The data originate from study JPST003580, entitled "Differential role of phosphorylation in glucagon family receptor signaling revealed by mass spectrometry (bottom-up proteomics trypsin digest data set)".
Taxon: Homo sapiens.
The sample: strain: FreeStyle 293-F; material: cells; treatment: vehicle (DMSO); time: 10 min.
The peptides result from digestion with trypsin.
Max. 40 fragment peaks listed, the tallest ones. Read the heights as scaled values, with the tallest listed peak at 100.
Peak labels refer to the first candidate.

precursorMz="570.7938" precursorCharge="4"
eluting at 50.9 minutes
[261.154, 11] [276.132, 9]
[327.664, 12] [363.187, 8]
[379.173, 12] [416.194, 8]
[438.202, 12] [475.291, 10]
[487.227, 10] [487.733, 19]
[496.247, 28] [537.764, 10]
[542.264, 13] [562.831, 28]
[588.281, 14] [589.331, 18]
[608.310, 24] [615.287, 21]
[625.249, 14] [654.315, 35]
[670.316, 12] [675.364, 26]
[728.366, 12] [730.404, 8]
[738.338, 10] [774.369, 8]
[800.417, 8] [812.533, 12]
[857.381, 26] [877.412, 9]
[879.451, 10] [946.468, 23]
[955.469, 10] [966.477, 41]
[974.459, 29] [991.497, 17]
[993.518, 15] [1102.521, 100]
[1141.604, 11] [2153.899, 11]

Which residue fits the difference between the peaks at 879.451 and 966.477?
The spacing of 87.026 matches serine (S), whose residue mass is 87.032.

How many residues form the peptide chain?
It contains 21 residues.

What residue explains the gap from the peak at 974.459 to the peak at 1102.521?
A difference of 128.062 is observed; it matches glutamine (Q), residue mass 128.059.

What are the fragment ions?
1102.521 = b10; 966.477 = y9; 974.459 = b9; 857.381 = b8-H2O; 675.364 = y6; 608.310 = b11++; 946.468 = a9; 487.733 = b9++; 588.281 = b5; 438.202 = b8++; 261.154 = y2; 879.451 = y8; 475.291 = y4

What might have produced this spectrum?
{"HLAEHADTVQLVSGFEATINK": "99%"}